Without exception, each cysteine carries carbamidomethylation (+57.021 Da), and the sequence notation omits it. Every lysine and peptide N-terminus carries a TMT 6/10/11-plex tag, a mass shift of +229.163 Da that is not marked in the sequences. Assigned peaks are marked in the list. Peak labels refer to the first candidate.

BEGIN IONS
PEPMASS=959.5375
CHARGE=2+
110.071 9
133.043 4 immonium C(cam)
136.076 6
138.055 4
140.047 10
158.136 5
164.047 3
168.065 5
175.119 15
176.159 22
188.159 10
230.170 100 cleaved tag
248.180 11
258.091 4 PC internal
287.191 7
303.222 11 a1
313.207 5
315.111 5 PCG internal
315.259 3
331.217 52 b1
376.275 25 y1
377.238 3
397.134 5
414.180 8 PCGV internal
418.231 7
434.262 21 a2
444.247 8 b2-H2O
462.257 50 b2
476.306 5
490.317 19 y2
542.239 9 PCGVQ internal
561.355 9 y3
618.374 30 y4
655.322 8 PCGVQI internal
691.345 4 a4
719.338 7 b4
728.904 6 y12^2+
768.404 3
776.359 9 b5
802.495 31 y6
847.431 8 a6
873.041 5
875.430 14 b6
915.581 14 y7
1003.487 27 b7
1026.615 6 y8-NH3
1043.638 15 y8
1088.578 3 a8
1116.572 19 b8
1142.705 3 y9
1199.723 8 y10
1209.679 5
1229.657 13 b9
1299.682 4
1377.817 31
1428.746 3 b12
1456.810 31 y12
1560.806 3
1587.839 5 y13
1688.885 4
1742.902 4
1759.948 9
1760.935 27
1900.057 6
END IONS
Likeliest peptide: TMPCGVQILAGANK
Conf.: high, 99%
Other contenders: none close
Calculated monoisotopic mass: 1917.0582 Da
Precursor error: +1.2 ppm
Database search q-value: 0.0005
From protein: Uncharacterized protein (NEMVEDRAFT_v1g175458, A7SXZ2)
Protein positions: 98-111
Order taken from the database: P3-C4

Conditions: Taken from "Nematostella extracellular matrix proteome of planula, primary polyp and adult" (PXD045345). Species: Nematostella vectensis. Conditions of this sample: material: decellularized mesoglea (extracellular matrix). The protease used was trypsin. Instrument: Q Exactive.